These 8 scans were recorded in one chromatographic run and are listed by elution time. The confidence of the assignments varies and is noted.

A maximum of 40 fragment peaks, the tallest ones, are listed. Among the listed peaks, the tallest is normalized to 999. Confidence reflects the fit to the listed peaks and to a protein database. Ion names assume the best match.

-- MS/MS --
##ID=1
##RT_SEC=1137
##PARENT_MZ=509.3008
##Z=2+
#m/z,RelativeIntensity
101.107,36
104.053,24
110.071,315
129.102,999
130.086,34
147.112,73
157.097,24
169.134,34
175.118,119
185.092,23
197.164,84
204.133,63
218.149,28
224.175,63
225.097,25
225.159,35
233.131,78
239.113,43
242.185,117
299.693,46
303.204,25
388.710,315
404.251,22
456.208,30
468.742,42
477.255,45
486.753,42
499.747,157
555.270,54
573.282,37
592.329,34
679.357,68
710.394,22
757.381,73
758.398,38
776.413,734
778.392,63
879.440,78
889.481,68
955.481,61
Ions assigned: 129.102 (y(1)-H2O) | 776.413 (y(8)) | 388.710 (y(8)(2+)) | 242.185 (b(2)) | 147.112 (y(1)) | 679.357 (y(7)) | 204.133 (y(2)) | 224.175 (b(2)-H2O) | 758.398 (y(8)-H2O) | 573.282 (int(PSSTTV)) | 101.107 (a(1)) | 225.159 (b(2)-NH3) | 130.086 (y(1)-NH3) | 592.329 (y(6)) | 303.204 (y(3)) | 404.251 (y(4))
Interpretation: KLPSSTTVGK
Confidence in the match: 0.99
Molecular formula: C44H80N12O15
Monoisotopic mass: 1016.5866 Da
Error: +0.4 ppm
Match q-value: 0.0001

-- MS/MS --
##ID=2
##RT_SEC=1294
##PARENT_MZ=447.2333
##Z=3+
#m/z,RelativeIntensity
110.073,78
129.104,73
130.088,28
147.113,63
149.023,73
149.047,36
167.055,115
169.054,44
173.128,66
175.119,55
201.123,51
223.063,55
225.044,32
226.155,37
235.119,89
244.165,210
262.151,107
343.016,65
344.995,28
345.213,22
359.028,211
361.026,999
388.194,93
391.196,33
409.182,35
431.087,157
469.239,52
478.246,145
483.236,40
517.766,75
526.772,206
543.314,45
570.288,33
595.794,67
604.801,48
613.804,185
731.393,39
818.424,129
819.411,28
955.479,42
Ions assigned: 244.165 (y(2)) | 526.772 (y(10)(2+)) | 613.804 (y(12)(2+)) | 478.246 (y(9)(2+)) | 818.424 (y(8)) | 110.073 (imm. H) | 517.766 (y(10)-H2O(2+)) | 173.128 (a(2)) | 147.113 (y(1)) | 469.239 (y(9)-H2O(2+)) | 201.123 (b(2)) | 604.801 (y(12)-H2O(2+)) | 543.314 (y(5)) | 955.479 (y(9)) | 731.393 (y(7)) | 226.155 (y(2)-H2O) | 409.182 (int(SSPH)) | 570.288 (y(11)(2+)) | 130.088 (y(1)-NH3) | 345.213 (y(3))
Interpretation: ISSPHSSTPTTPK
Confidence in the match: 0.99
Molecular formula: C57H94N16O21
Monoisotopic mass: 1338.6779 Da
Error: +0.1 ppm
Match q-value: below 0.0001

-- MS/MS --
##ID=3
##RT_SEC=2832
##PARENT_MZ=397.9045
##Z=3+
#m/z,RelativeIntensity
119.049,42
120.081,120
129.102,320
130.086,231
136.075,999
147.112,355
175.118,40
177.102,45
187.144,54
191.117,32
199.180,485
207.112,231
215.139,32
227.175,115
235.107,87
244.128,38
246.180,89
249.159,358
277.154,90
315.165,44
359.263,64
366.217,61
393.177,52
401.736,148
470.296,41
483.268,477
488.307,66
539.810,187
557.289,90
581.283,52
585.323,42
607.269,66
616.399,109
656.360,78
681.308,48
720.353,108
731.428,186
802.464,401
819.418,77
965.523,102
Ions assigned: 136.075 (imm. Y) | 199.180 (a(2)) | 483.268 (y(8)(2+)) | 802.464 (y(7)) | 249.159 (int(LY-CO)) | 147.112 (y(1)) | 129.102 (y(1)-H2O) | 207.112 (int(YA-CO)) | 130.086 (y(1)-NH3) | 539.810 (y(9)(2+)) | 731.428 (y(6)) | 401.736 (y(7)(2+)) | 227.175 (b(2)) | 616.399 (y(5)) | 965.523 (y(8)) | 277.154 (int(LY)) | 246.180 (y(2)) | 235.107 (int(YA)) | 488.307 (y(4)) | 359.263 (y(3)) | 366.217 (y(6)(2+)) | 315.165 (int(ADK)) | 470.296 (y(4)-H2O) | 244.128 (int(DK))
Interpretation: ILYADKEIVK
Confidence in the match: 0.99
Molecular formula: C56H94N12O16
Monoisotopic mass: 1190.6911 Da
Error: +0.5 ppm
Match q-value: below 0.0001

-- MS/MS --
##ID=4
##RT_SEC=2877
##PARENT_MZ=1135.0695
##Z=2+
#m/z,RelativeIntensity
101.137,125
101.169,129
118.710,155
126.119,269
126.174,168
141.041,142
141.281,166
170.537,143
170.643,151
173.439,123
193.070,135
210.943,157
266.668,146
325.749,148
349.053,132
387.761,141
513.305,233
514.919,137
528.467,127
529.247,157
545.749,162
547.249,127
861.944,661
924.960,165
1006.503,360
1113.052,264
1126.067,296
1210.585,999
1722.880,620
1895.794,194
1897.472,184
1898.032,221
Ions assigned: 1210.585 (y(12)) | 861.944 (y(17)(2+)) | 1722.880 (y(17)) | 1006.503 (y(20)(2+)) | 1126.067 (prec-H2O(2+)) | 513.305 (int(PSLSK)) | 547.249 (b(5))
Interpretation: WASTTPSLSKPATSSSTTTTTR
Confidence in the match: 0.60

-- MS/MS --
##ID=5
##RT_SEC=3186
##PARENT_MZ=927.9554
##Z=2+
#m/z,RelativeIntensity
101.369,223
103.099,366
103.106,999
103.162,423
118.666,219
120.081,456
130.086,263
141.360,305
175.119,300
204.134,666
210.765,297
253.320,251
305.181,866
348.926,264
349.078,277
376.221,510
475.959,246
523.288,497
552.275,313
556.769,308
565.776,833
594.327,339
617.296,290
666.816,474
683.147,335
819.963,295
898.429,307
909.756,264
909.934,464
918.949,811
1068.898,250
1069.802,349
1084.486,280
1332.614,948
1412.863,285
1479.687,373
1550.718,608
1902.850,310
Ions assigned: 1332.614 (b(13)) | 305.181 (y(3)) | 565.776 (b(11)(2+)) | 918.949 (prec-H2O(2+)) | 204.134 (y(2)) | 1550.718 (b(15)) | 376.221 (y(4)) | 523.288 (y(5)) | 666.816 (b(13)(2+)) | 120.081 (imm. F) | 1479.687 (b(14)) | 594.327 (y(6)) | 556.769 (b(11)-H2O(2+)) | 898.429 (b(9)-NH3) | 130.086 (y(1)-NH3)
Interpretation: RAITEAESGNTMAFATGK
Confidence in the match: 0.90
Molecular formula: C77H127N23O28S
Monoisotopic mass: 1853.8942 Da
Error: +1.1 ppm
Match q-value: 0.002

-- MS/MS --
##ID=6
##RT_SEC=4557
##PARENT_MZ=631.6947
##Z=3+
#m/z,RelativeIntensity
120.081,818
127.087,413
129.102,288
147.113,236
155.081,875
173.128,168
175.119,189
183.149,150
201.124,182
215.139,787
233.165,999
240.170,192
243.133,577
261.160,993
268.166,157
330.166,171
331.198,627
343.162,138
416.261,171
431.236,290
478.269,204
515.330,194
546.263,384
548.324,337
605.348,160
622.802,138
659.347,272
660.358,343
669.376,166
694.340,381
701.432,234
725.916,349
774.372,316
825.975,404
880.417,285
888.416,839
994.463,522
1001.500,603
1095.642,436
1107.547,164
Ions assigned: 215.139 (a(2)) | 243.133 (b(2)) | 1095.642 (y(10)) | 825.975 (y(15)(2+)) | 725.916 (y(13)(2+)) | 660.358 (y(6)) | 548.324 (y(10)(2+)) | 129.102 (y(1)-H2O) | 147.113 (y(1)) | 330.166 (b(3)) | 669.376 (y(12)(2+)) | 605.348 (y(11)(2+))
Interpretation: LESLLQNPPIKPSISEK
Confidence in the match: 0.99
Molecular formula: C85H145N21O27
Monoisotopic mass: 1892.0619 Da
Error: +0.2 ppm
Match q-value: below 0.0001
Probable second peptide in the scan: GPINWSEFPSK [z=2] - 155.081 (b(2)) | 268.166 (b(3)) | 331.198 (y(3)) | 478.269 (y(4)) | 694.340 (y(6)) | 880.417 (y(7)) | 994.463 (y(8)) | 1107.547 (y(9))

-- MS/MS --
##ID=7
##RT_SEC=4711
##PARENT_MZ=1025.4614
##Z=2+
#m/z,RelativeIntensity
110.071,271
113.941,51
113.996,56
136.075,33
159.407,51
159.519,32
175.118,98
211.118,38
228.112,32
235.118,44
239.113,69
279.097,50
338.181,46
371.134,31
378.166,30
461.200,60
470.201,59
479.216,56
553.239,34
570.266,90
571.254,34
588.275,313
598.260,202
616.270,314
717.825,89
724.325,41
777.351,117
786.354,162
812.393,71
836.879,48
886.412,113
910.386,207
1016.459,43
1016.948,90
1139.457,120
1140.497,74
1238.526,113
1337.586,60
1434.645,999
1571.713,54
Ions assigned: 1434.645 (y(12)) | 616.270 (b(5)) | 588.275 (a(5)) | 110.071 (imm. H) | 910.386 (y(7)) | 598.260 (b(5)-H2O) | 786.354 (y(13)(2+)) | 1139.457 (y(9)) | 777.351 (y(13)-H2O(2+)) | 886.412 (y(15)(2+)) | 1238.526 (y(10)) | 175.118 (y(1)) | 1016.948 (prec-NH3(2+)) | 717.825 (y(12)(2+)) | 812.393 (b(7)) | 239.113 (int(TH)) | 1337.586 (y(11)) | 461.200 (b(4)-H2O) | 479.216 (b(4)) | 1571.713 (y(13)) | 279.097 (b(2)) | 836.879 (y(14)(2+)) | 338.181 (int(VTH)) | 235.118 (int(HP)) | 1016.459 (prec-H2O(2+)) | 724.325 (y(5)) | 211.118 (int(TH-CO)) | 136.075 (imm. Y) | 378.166 (b(3))
Interpretation: YDVTHPVVNDGEMTMWR
Confidence in the match: 0.99
Molecular formula: C89H132N24O28S2
Monoisotopic mass: 2048.9084 Da
Error: -0.1 ppm
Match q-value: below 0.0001

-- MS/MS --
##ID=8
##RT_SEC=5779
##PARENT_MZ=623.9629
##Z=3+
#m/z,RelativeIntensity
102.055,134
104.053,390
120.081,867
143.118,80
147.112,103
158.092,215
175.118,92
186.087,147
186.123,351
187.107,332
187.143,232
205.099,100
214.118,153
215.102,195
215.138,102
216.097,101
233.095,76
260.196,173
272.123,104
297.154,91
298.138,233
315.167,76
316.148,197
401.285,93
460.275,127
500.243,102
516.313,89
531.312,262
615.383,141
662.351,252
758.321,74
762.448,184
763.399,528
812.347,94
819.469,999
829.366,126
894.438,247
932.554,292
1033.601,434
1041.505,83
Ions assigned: 120.081 (imm. F) | 763.399 (y(7)) | 104.053 (imm. M) | 531.312 (y(5)) | 662.351 (y(6)) | 894.438 (y(8)) | 158.092 (a(2)) | 260.196 (y(2)) | 186.087 (b(2)) | 102.055 (imm. E) | 460.275 (y(4)) | 829.366 (b(8)) | 272.123 (int(AAE)) | 147.112 (y(1)) | 500.243 (b(5)) | 216.097 (int(TN)) | 205.099 (int(MT-CO)) | 812.347 (b(8)-NH3) | 1041.505 (y(9)) | 233.095 (int(MT))
Interpretation: NATNVEEAFMTMAAEIK
Confidence in the match: 0.99
Molecular formula: C79H128N20O28S2
Monoisotopic mass: 1868.8648 Da
Error: +1.1 ppm
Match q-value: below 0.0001
Probable second peptide in the scan: NVTLGFVDLLR [z=2] - 175.118 (y(1)) | 214.118 (b(2)) | 315.167 (b(3)) | 401.285 (y(3)) | 516.313 (y(4)) | 615.383 (y(5)) | 762.448 (y(6)) | 819.469 (y(7)) | 932.554 (y(8)) | 1033.601 (y(9))

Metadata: The sample was taken from Marchantia polymorpha. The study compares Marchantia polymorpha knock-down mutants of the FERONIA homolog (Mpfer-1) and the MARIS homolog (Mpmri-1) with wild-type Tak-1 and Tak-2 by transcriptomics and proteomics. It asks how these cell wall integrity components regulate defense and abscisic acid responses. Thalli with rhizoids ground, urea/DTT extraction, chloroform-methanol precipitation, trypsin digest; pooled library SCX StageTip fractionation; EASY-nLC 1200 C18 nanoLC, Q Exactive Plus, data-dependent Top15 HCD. The sample: run type: fraction series; material: thallus with rhizoids; pooled conditions: Tak-1, Tak-2, Mpfer-1, Mpmri-1; extract: strong cation exchange fractionation; fraction: SCX fraction 8. The proteins underwent trypsin digestion. MS2 spectra: HCD, acquired on Q Exactive Plus.